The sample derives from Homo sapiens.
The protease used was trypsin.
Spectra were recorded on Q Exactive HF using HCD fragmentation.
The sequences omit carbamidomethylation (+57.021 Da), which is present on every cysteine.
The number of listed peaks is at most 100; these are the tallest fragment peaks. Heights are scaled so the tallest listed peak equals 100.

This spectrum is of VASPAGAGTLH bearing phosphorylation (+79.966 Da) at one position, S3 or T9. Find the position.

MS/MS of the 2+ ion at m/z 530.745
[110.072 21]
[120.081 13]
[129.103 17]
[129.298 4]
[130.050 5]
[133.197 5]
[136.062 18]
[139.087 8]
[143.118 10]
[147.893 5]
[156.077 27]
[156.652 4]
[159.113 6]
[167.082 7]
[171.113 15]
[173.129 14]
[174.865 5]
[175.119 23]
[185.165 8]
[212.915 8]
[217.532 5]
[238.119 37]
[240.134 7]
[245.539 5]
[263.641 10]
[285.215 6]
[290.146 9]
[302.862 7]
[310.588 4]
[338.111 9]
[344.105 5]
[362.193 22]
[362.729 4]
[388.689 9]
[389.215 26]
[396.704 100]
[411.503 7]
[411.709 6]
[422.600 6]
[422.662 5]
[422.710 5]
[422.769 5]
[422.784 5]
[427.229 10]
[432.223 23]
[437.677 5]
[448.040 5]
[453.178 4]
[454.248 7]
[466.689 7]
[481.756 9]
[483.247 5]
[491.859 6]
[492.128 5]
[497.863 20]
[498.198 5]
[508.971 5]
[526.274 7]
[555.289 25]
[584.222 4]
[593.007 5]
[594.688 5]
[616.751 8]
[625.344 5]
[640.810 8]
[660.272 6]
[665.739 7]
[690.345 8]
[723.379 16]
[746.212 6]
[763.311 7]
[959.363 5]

y_8++ at 362.193, y_6 at 555.289 and y_8 at 723.379 can be explained by S3 but not by T9. Site: S3. Peptide: VAS[Phospho]PAGAGTLH.

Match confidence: 99%
Assigned peaks:
110.07	imm. H
143.12	a_2
156.08	y_1
171.11	b_2
240.13	b_3-H3PO4
338.11	b_3
362.19	y_8++
396.70	y_9-H3PO4++
427.23	y_4
432.22	y_10-H3PO4++
481.76	p-H3PO4++
555.29	y_6
723.38	y_8